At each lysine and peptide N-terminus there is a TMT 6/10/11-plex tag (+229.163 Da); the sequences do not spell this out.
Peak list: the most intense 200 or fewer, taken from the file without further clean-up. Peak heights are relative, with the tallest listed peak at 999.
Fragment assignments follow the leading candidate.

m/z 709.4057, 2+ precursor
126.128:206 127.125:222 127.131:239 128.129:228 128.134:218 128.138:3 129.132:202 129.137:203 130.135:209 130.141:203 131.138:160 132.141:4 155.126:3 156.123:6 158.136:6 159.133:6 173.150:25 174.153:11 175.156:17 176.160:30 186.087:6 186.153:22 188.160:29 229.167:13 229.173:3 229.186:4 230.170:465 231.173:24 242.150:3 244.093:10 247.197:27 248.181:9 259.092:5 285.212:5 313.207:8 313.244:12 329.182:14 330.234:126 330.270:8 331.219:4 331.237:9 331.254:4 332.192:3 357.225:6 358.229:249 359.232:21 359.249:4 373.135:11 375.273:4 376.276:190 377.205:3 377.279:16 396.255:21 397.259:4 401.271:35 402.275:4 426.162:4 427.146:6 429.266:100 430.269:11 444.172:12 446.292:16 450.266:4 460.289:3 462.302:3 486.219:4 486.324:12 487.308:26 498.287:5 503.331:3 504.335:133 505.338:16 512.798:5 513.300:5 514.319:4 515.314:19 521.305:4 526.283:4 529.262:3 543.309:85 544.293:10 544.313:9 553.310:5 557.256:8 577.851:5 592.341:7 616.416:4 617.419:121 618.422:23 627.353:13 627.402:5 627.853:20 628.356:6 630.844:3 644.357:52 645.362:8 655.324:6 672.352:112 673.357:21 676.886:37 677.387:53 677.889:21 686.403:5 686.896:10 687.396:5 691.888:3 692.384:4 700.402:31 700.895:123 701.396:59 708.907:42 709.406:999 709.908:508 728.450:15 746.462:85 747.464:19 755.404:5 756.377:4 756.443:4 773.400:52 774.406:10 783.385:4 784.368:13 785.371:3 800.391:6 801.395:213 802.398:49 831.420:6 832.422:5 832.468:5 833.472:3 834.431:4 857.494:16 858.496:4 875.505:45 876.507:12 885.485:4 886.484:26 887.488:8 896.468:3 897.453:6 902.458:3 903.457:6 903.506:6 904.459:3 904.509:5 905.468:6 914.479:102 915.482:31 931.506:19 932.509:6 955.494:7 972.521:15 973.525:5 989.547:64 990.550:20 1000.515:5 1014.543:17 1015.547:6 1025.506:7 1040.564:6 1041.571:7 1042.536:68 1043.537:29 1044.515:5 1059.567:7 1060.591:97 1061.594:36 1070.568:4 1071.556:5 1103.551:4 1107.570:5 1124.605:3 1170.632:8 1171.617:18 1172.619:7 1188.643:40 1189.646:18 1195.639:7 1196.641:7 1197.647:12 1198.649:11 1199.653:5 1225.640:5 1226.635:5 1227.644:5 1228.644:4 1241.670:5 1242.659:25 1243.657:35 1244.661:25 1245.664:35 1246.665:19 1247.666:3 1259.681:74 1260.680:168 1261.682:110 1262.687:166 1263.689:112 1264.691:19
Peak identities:
  126.128 reporter
  127.125 reporter
  127.131 reporter
  128.129 reporter
  128.134 reporter
  128.138 reporter
  129.132 reporter
  129.137 reporter
  130.135 reporter
  130.141 reporter
  131.138 reporter
  132.141 reporter M+1
  186.087 internal-AN
  230.170 cleaved tag
  231.173 cleaved tag M+1
  242.150 internal-LQ
  244.093 internal-NE
  259.092 internal-EE
  330.234 a1
  331.237 a1 M+1
  358.229 b1
  359.232 b1 M+1
  359.249 y1-NH3
  373.135 internal-NEE
  376.276 y1
  377.279 y1 M+1
  401.271 a2
  402.275 a2 M+1
  429.266 b2
  430.269 b2 M+1
  444.172 internal-ANEE
  486.219 internal-NEEL
  486.324 y2-H2O
  487.308 y2-NH3
  504.335 y2
  505.338 y2 M+1
  515.314 a3
  526.283 b3-NH3
  543.309 b3
  544.313 b3 M+1
  617.419 y3
  618.422 y3 M+1
  644.357 a4
  645.362 a4 M+1
  655.324 b4-NH3
  672.352 b4
  673.357 b4 M+1
  700.402 precursor-H2O++
  700.895 precursor-NH3++
  701.396 precursor-NH3++ M+1
  709.406 precursor++
  709.908 precursor++ M+1
  728.450 y4-H2O
  746.462 y4
  747.464 y4 M+1
  773.400 a5
  774.406 a5 M+1
  783.385 b5-H2O
  784.368 b5-NH3
  785.371 b5-NH3 M+1
  801.395 b5
  802.398 b5 M+1
  857.494 y5-H2O
  858.496 y5-H2O M+1
  875.505 y5
  876.507 y5 M+1
  886.484 a6
  887.488 a6 M+1
  896.468 b6-H2O
  897.453 b6-NH3
  914.479 b6
  915.482 b6 M+1
  972.521 y6-NH3
  973.525 y6-NH3 M+1
  989.547 y6
  990.550 y6 M+1
  1014.543 a7
  1015.547 a7 M+1
  1025.506 b7-NH3
  1042.536 b7
  1043.537 b7 M+1
  1060.591 y7
  1061.594 y7 M+1
Peptide: QANEELQK
How sure: 0.99
Monoisotopic mass: 1416.7978 Da
Intensity explained: 80%
Protein match: Restin homolog (CLIP-190, Q9VJE5)
Location: 1448-1455
Protein's organism: Drosophila melanogaster
Order taken from the database: none

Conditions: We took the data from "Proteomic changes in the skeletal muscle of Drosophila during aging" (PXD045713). The origin of the sample is Drosophila melanogaster. For digestion, trypsin was used. MS instrument: Orbitrap Fusion | fragmentation: HCD.